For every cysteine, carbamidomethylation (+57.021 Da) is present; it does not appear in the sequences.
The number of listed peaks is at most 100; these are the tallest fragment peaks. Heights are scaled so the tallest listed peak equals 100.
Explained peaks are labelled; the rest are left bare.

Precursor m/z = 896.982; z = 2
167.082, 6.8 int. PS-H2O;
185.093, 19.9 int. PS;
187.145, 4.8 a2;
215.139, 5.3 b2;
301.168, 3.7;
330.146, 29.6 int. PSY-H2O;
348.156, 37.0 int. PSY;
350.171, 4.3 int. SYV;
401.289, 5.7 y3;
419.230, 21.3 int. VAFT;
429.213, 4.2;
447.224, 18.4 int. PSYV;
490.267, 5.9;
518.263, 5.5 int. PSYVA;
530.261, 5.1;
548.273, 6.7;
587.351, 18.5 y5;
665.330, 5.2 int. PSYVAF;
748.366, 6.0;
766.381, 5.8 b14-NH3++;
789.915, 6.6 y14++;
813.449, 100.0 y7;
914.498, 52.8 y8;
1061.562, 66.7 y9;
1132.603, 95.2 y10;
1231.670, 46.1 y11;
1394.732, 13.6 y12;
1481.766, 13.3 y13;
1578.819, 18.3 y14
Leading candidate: ITPSYVAFTPEGERLI
ID confidence: 0.99
PTMs: none | Chemical formula: C83H129N19O25 | Calculated monoisotopic mass: 1791.9407 Da | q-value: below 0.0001 | Source protein: Endoplasmic reticulum chaperone BiP (Hspa5, P20029) | Protein positions: 62-77 | Species: Mus musculus | Order not shown by the fragments: I1-T2, P10-E11, G12-E13, R14-I16

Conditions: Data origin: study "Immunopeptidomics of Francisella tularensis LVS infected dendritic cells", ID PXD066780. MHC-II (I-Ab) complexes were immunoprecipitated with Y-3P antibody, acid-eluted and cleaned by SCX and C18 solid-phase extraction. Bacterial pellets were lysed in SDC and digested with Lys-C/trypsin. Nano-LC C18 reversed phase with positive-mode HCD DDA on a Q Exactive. These are peptides measured without any protease digest. Instrument = Q Exactive.